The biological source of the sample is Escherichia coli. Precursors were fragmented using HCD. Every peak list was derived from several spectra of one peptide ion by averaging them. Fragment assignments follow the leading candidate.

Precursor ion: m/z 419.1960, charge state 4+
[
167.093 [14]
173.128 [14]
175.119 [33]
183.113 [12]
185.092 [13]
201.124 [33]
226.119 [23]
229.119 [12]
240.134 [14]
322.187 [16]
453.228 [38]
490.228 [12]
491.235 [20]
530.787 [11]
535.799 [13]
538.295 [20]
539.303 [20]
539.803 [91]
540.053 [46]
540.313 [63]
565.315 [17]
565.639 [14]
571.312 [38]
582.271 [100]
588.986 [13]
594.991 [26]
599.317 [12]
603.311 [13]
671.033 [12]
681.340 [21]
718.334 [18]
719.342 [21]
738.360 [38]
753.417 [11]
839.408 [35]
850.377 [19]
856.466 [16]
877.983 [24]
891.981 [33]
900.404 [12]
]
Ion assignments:
175.119,y1 +R
322.187,y2 +F
453.228,y3 +M
582.271,y4 +E
681.340,y5 +V
738.360,y6 +G
839.408,y7 +T
Candidate peptides:
- ETQKSTC[Carbamidomethyl]TGVEMFR, probability 0.99
Modified residues: carbamidomethylation on C7 | Explained intensity: 28%